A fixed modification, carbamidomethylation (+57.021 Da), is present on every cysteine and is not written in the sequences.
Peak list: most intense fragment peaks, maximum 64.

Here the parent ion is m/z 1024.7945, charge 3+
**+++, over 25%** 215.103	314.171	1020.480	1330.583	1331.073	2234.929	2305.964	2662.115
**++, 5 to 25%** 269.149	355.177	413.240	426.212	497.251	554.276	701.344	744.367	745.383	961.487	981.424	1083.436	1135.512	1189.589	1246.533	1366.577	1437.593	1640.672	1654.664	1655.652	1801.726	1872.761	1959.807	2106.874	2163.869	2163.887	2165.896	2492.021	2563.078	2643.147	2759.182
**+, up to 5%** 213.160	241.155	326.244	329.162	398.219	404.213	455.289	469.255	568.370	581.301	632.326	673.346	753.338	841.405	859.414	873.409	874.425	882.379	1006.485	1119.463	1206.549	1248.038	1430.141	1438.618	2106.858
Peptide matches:
1. DVVVPAWAAGFSAFGCACADFEYRYDK, 99%
Elemental formula: C140H194N34O41S2
Calculated monoisotopic mass: 3071.3582 Da
Mass error: +1.1 ppm
Backbone bonds with an ion: 21 of 26
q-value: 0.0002
Neutral mass: 3071.362 Da
Stretches of unproven order: D1-V2, G15-C16, R24-K27
Ions assigned:
b2+ 215.103
b3+ 314.171
internal-AWA 329.162
internal-PAW 355.177
b4+ 413.240
internal-PAWA 426.212
internal-PAWAA 497.251
internal-PAWAAG 554.276
y4+ 581.301
y5+ 744.367
y6+ 873.409
y7+ 1020.480
y8+ 1135.512
y9+ 1206.549
y21++ 1246.533
y23++ 1330.583
y10+ 1366.577
y11+ 1437.593
y13+ 1654.664
y14+ 1801.726
y15+ 1872.761
y16+ 1959.807
y17+ 2106.874
y18+ 2163.887
y19+ 2234.929
y20+ 2305.964
y22+ 2563.078
y23-NH3+ 2643.147
y24+ 2759.182

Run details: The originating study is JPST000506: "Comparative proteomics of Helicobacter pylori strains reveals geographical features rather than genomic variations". The sample: organism: Helicobacter pylori. Proteolytic enzyme: trypsin.